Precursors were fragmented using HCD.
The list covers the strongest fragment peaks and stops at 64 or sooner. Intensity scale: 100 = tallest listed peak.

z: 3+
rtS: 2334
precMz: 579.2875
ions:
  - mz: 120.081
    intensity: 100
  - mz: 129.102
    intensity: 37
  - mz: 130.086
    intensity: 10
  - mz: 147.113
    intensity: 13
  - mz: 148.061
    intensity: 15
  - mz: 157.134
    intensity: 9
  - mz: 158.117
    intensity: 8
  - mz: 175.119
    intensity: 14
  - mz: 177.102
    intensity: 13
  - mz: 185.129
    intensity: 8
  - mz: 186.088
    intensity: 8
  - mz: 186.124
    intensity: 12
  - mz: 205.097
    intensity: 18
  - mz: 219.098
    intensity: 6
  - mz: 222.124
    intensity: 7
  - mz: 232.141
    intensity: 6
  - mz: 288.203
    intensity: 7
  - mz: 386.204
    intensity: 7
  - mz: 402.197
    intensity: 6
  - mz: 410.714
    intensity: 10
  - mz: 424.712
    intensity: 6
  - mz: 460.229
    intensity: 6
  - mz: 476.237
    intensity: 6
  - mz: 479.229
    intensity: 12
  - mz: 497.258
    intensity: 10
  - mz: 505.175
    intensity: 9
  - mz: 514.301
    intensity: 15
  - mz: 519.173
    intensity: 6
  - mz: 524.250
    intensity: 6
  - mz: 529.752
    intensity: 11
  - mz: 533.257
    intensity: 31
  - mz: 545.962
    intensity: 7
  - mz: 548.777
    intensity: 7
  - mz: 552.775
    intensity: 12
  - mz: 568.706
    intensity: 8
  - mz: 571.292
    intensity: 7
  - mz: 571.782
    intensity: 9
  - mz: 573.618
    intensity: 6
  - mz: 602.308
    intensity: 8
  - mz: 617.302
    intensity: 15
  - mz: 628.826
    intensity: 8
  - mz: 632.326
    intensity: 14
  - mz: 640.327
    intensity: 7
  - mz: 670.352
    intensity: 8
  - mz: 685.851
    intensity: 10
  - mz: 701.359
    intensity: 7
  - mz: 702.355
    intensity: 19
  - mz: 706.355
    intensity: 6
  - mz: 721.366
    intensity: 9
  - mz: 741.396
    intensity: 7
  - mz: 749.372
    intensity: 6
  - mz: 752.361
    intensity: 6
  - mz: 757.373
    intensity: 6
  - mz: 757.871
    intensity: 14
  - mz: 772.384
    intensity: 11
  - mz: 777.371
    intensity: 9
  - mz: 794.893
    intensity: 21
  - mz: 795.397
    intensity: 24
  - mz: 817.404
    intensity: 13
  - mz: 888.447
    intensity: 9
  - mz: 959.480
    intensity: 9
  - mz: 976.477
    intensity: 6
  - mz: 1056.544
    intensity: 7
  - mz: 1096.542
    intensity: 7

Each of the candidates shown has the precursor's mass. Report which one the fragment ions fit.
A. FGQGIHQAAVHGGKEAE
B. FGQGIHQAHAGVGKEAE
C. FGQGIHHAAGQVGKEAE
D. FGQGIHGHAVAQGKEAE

Candidate C, FGQGIHHAAGQVGKEAE.

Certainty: 0.99
Matched peaks: imm F at 120.081, y1 at 148.061, a2 at 177.102, GQ internal at 186.088, GK internal at 186.124, b2 at 205.097, y2 at 219.098, GKEA internal at 386.204, b8++ at 424.712, b9++ at 460.229, y4 at 476.237, y5 at 533.257, y11++ at 548.777, b11++ at 552.775, precursor-NH3+++ at 573.618, b12++ at 602.308, y12++ at 617.302, y6 at 632.326, b6 at 640.327, b14-H2O++ at 685.851, y14++ at 702.355, y15-H2O++ at 757.373, y15-NH3++ at 757.871, b7 at 777.371, y8 at 817.404, y9 at 888.447, y10 at 959.480, b10 at 976.477, y11 at 1096.542